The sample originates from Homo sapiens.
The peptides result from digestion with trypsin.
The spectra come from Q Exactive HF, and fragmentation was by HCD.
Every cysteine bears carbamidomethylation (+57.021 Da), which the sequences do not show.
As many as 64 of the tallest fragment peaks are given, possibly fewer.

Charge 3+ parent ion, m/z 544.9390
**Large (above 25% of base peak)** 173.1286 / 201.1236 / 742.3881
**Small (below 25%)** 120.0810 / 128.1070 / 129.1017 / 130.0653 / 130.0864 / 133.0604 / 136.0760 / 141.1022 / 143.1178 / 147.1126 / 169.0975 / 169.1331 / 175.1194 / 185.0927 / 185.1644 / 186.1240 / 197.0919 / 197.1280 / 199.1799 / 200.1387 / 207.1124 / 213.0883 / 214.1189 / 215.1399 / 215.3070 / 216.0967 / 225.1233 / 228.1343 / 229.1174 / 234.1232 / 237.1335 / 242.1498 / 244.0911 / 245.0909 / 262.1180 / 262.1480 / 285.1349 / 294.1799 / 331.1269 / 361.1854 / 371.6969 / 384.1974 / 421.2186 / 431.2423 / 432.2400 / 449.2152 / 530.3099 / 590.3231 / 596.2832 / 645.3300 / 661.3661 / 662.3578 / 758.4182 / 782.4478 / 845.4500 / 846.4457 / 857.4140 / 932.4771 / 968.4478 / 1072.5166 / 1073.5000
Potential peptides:
1. SIVNFSQDPDVHFK 0.99
Mods: none
Formula: C74H109N19O23
Monoisotopic mass: 1631.7944 Da
Precursor error: +0.5 ppm
Bond coverage: 9 of 13
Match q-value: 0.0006
Protein match: Clathrin heavy chain 1 (CLTC, Q00610)
Peptide ends: one end was not made by the enzyme
Order not fixed by the main ion series: S1-I2, V3-F5, S6-Q7
Interpreted peaks:
120.0810: F immonium
129.1017: y1-H2O
130.0864: y1-NH3
147.1126: y1
173.1286: a2
185.0927: int DP-CO
186.1240: int VN-CO
201.1236: b2
213.0883: int DP
214.1189: int VN
216.0967: int SQ
234.1232: int NF-CO
237.1335: int VH
244.0911: int QD
262.1180: int NF
285.1349: int HF
294.1799: y2
331.1269: int SQD
361.1854: int VNF
371.6969: y6(2+)
431.2423: y3
449.2152: int PDVH
530.3099: y4
596.2832: int PDVHF
645.3300: y5
742.3881: y6
857.4140: y7
968.4478: y8-NH3
1072.5166: y9